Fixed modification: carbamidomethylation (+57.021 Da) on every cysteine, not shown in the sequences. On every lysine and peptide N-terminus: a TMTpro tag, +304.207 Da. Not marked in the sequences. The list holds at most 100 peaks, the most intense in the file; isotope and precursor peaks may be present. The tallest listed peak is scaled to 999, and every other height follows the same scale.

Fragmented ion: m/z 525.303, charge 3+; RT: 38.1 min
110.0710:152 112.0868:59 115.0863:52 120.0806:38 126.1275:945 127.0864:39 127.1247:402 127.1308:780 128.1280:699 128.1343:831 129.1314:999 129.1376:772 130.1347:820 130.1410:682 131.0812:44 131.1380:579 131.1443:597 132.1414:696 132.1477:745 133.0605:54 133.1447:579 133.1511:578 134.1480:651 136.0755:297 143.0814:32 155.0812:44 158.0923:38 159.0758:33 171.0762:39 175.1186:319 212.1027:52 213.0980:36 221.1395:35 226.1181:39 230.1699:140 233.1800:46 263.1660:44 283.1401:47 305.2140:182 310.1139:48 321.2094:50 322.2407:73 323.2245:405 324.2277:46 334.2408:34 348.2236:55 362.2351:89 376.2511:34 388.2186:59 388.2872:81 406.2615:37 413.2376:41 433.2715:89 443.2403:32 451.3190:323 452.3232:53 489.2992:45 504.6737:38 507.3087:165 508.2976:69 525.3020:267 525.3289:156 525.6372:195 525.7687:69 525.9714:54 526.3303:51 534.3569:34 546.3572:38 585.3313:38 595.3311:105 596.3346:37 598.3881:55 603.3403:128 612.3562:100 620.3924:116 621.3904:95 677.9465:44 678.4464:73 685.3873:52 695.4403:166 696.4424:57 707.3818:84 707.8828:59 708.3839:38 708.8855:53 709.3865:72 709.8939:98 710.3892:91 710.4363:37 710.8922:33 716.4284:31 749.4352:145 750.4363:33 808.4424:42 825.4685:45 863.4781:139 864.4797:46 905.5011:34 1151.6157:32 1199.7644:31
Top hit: TTLENVSPPRR [99%]
Theoretical neutral mass: 1572.8908 Da; Share of listed intensity explained: 76%; Bonds covered: 8 of 10; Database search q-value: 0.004; From protein: Fibronectin (FN1, P02751); Organism: Homo sapiens; Neutral mass: 1572.887 Da; Peptide ends: one end was not made by the enzyme; Residues whose order the peaks leave open: P8-R10
Ion assignments: 129.1314 = reporter ion, 126.1275 = reporter ion, 128.1343 = reporter ion, 130.1347 = reporter ion, 127.1308 = reporter ion, 129.1376 = reporter ion, 132.1477 = reporter ion, 128.1280 = reporter ion, 132.1414 = reporter ion, 130.1410 = reporter ion, 134.1480 = reporter ion, 131.1443 = reporter ion, 131.1380 = reporter ion, 133.1447 = reporter ion, 133.1511 = reporter ion, 127.1247 = reporter ion, 175.1186 = y1+, 525.3020 = parent+++, 525.6372 = parent+++ isotope, 305.2140 = tag ion, 507.3087 = b2+, 749.4352 = b4+, 863.4781 = b5+, 620.3924 = b3+, 595.3311 = y5-NH3+, 612.3562 = y5+, 621.3904 = b3+ isotope, 508.2976 = y4-NH3+, 112.0868 = immonium R-NH3, 525.9714 = parent+++ 2nd isotope, 864.4797 = b5+ isotope, 825.4685 = y7+, 489.2992 = b2-H2O+, 263.1660 = y4++, 808.4424 = y7-NH3+, 413.2376 = y7++, 158.0923 = y1-NH3+, 596.3346 = y5-NH3+ isotope, 406.2615 = b1+, 750.4363 = b4+ isotope, 1151.6157 = y10-NH3+

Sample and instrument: The sample material stems from Homo sapiens. The proteins had been digested by trypsin. For these measurements the instrument was Orbitrap Exploris 480 and fragmentation was done by HCD.